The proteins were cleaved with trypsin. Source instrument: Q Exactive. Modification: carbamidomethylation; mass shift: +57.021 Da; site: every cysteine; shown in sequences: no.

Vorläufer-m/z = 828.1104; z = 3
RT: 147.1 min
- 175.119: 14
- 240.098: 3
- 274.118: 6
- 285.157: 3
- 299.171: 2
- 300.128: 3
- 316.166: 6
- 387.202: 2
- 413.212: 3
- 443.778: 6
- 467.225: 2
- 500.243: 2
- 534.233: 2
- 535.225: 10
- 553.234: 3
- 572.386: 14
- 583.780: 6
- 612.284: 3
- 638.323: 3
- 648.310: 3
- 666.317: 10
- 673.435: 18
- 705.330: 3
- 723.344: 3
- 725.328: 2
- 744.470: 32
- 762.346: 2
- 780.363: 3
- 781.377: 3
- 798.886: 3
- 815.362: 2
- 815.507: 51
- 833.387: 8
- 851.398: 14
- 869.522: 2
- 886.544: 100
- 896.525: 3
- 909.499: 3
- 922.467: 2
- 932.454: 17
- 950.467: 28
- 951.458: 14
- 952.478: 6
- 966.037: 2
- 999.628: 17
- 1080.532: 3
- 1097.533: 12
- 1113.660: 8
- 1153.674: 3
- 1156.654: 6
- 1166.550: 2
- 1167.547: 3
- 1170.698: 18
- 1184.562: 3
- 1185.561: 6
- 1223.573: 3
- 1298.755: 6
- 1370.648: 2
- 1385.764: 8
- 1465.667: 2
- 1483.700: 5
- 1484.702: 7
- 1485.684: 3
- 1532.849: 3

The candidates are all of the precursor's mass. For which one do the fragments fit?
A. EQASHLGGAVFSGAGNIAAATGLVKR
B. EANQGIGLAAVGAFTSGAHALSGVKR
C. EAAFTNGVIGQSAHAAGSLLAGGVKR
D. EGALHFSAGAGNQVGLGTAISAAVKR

EQASHLGGAVFSGAGNIAAATGLVKR, candidate A.

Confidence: 99%
Ions assigned: y9 = 886.544, y8 = 815.507, y7 = 744.470, b10 = 950.467, y6 = 673.435, y12 = 1170.698, y10 = 999.628, b10-H2O = 932.454, y1 = 175.119, b9 = 851.398, y5 = 572.386, b11 = 1097.533, b5-H2O = 535.225, b6 = 666.317, y11 = 1113.660, y15 = 1385.764, b9-H2O = 833.387, b16 isotope = 1484.702, y9^2 = 443.778, y14 = 1298.755, b12-H2O^2 = 583.780, b16 = 1483.700, b17^2 = 798.886, b2-H2O = 240.098, b13-H2O = 1223.573, b5 = 553.234, a6 = 638.323, b12-NH3 = 1167.547, b12 = 1184.562, b13-H2O^2 = 612.284, GNI internal = 285.157, GAGN internal = 300.128, b7 = 723.344, b7-H2O = 705.330, b6-H2O = 648.310, b8 = 780.363, y16 = 1532.849, y12-NH3 = 1153.674, b8-H2O = 762.346, a10 = 922.467, b16-H2O = 1465.667, NIA internal = 299.171, b12-H2O = 1166.550, y9-NH3 = 869.522, b10-NH3^2 = 467.225